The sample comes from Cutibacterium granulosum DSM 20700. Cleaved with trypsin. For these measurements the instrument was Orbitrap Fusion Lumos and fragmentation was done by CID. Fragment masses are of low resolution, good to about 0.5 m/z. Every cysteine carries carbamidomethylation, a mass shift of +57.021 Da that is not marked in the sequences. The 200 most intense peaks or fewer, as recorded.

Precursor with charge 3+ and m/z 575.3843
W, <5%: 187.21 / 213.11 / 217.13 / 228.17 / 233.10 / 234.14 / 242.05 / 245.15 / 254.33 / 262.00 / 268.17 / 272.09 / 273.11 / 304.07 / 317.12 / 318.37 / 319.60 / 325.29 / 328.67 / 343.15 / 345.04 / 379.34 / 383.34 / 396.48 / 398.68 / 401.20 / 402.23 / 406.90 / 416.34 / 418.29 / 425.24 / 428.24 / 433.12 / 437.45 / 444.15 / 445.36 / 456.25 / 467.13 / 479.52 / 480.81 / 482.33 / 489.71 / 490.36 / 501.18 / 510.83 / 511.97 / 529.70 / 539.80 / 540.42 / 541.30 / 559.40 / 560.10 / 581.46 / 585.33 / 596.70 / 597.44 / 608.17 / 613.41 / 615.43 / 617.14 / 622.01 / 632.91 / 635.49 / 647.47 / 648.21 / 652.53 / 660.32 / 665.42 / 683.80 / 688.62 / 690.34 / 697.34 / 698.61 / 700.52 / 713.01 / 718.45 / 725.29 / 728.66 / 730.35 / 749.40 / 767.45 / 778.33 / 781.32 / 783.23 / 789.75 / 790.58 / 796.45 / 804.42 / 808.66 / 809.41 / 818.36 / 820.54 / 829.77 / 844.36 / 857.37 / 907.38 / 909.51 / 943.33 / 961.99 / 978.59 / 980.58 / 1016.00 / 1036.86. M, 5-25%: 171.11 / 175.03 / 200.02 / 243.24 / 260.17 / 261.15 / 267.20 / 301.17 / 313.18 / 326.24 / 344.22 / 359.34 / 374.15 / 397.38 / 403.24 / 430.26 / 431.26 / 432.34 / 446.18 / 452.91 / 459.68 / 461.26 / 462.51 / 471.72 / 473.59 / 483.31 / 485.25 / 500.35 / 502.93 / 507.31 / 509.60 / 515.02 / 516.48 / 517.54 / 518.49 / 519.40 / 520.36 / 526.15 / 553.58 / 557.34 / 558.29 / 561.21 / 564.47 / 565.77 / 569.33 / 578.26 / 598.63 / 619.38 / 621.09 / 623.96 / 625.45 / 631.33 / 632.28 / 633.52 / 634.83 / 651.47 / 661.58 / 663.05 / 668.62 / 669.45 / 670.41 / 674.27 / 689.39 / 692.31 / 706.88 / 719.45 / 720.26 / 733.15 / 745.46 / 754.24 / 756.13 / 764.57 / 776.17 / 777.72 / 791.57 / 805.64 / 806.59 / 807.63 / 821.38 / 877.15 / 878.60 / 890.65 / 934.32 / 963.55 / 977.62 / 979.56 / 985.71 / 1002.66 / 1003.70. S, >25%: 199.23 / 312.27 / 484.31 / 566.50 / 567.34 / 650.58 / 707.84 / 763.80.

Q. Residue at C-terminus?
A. Arginine [R].

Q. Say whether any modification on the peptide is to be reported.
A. Nope.

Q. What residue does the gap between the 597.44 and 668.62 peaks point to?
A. The separation is 71.18, consistent with alanine (A) at residue mass 71.04.

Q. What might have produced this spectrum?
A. VVLLGVKPHLALPVLR [99%]

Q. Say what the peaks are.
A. y1 175.03 | b2 199.23 | b3 312.27 | a4 397.38 | b5 482.33 | y4 484.31 | y4 13C 485.25 | y14+++ 509.60 | b11++ 564.47 | b6 581.46 | y5 597.44 | b12++ 621.09 | y12++ 650.58 | y6 668.62 | y13++ 706.88 | y14++ 763.80 | b8 806.59

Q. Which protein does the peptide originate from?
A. Pyrroline-5-carboxylate reductase (proC, A0A9X5R1T4), residues 70 to 85; it is shared, with other genes numbering 1.

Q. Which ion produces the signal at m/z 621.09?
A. m/z 621.09 is assigned as b12++, that is, the first 12 residues (VVLLGVKPHLAL), charge 2+.

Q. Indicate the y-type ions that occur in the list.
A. y1, y4, y5, y6, y12, y13 and y14.

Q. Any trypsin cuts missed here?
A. Missed cleavages: none.